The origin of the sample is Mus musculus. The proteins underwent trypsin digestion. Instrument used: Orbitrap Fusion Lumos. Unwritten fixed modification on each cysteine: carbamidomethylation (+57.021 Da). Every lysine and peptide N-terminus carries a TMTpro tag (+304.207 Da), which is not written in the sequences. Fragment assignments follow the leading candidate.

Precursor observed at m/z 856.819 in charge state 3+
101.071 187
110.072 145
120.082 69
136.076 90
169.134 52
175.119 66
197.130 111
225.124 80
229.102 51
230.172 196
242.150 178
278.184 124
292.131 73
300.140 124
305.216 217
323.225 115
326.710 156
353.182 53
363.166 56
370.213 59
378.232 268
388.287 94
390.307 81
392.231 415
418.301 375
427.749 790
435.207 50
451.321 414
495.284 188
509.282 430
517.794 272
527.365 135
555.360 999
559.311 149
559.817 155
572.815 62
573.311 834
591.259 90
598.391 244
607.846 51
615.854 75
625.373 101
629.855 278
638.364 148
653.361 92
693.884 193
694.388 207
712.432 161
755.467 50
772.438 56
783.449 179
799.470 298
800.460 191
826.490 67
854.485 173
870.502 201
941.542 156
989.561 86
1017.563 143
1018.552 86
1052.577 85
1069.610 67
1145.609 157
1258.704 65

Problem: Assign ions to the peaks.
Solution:
ion	m/z
immonium Q	101.071
immonium H	110.072
immonium F	120.082
immonium Y	136.076
int PM	229.102
int QL	242.150
b2²⁺	278.184
int YQ	292.131
int PMA	300.140
tag ion	305.216
b3²⁺	326.710
int AYQ	363.166
int QLQ	370.213
a1	390.307
b4²⁺	392.231
b1	418.301
b5²⁺	427.749
y1	451.321
b6²⁺	509.282
a2	527.365
b2	555.360
b7²⁺	573.311
int PMAYQ	591.259
y2	598.391
b8²⁺	629.855
b9²⁺	693.884
b9²⁺ iso1	694.388
y3	712.432
b4	783.449
y4	799.470
b5	854.485
y5	870.502
y6	941.542
a6	989.561
b6	1017.563
y7-NH3	1052.577
y7	1069.610
b7	1145.609
b8	1258.704

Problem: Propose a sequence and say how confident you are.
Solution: IHPMAYQLQLQAASNFK (high, 99%)